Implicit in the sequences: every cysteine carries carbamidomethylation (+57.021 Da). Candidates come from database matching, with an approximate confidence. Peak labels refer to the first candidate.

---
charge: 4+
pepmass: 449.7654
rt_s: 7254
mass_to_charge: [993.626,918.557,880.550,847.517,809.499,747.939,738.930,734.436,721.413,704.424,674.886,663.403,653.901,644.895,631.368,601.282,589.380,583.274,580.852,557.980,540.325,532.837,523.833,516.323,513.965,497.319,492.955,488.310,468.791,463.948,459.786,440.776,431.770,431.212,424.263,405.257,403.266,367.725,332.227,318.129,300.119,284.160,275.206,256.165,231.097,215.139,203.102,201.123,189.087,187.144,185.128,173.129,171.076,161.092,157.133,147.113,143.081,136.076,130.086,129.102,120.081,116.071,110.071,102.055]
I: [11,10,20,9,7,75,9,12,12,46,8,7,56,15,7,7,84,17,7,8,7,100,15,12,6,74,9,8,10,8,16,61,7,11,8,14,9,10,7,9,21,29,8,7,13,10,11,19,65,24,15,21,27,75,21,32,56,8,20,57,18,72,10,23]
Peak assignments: 532.837 (y10^2+), 589.380 (y11^2+), 161.092 (a2), 747.939 (y14^2+), 497.319 (y9^2+), 189.087 (b2), 440.776 (y8^2+), 129.102 (y1-18), 653.901 (y12^2+), 704.424 (y13^2+), 147.113 (y1), 284.160 (b3-18), 171.076 (b2-18), 187.144 (int(TI-28)), 102.055 (E immonium), 157.133 (int(LA-28)), 173.129 (int(IS-28)), 300.119 (int(STE-18)), 880.550 (y8), 130.086 (y1-17), 201.123 (int(IS)), 185.128 (int(LA)), 644.895 (y12-18^2+), 405.257 (y7^2+), 231.097 (int(TE)), 431.212 (int(ISTE)), 203.102 (int(TE-28)), 993.626 (y9), 215.139 (int(TI)), 110.071 (H immonium), 318.129 (int(STE)), 738.930 (y14-18^2+), 403.266 (y4), 275.206 (y2), 601.282 (b6-18), 332.227 (y3), 256.165 (int(ALA)), 540.325 (y5)
Rank 1: STISTELALALRHAGKK
Confidence in the match: secure, 99%
Modifications: none
Formula: C78H138N24O24
Calculated monoisotopic mass: 1795.0316 Da
Explained intensity: 75%
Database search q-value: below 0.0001
From protein: Cytosolic Fe-S cluster assembly factor NUBP2 (NUBP2, Q9Y5Y2)
Species: Homo sapiens
Neutral mass: 1795.032 Da

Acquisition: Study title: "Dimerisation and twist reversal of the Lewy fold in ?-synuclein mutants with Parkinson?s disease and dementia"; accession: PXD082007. In terms of species, the sample is from Homo sapiens. The sample: material: brain; extract: sarkosyl-insoluble fraction; clinical group: Parkinson's disease; method: label-free LC-MS/MS, Q Exactive Plus. Digested with trypsin. Which fragmentation method? HCD.